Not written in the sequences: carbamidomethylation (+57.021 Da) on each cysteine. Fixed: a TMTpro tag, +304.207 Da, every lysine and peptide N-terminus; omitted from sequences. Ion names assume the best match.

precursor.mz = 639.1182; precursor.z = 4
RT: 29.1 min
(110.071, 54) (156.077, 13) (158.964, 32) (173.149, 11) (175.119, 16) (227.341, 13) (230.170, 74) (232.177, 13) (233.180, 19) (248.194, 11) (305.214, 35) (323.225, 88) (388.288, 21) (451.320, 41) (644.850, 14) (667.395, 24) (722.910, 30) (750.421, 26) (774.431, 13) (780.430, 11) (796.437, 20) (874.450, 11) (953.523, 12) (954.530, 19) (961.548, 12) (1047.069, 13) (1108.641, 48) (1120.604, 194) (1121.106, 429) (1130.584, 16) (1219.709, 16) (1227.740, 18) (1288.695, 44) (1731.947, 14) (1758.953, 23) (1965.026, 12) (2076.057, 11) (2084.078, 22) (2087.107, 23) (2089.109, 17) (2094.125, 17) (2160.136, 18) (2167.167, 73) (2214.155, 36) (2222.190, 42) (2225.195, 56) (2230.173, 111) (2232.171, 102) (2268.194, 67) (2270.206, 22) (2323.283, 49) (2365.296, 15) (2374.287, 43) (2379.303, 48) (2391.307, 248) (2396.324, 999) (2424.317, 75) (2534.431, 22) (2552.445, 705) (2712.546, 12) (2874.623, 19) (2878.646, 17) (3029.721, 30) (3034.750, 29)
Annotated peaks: {"451.320": "y1", "667.395": "y3", "796.437": "y4", "722.910": "y7 2+", "780.430": "y8 2+", "305.214": "tag ion"}
Sequence: GKEADSEKESEK (fairly confident)
Formula: C85[13C]28H189N19[15N]8O37 | Mass error: -0.1 ppm | Bonds covered: 5 of 11 | From protein: SWI/SNF related, matrix associated, actin dependent regulator of chromatin, subfamily c, member 2 (Smarcc2, D4A510) | Position in protein: 832-843 | Order not shown by the fragments: G1-A4, S6-K8, S10-E11

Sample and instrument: In terms of species, the sample is from Rattus norvegicus. Sample details: material: hippocampus; time: young adult (8 weeks old at start); tmt mix: ethanol gavage and water gavage rats; fraction: 24. The proteins had been digested by trypsin. For these measurements the instrument was Q Exactive HF.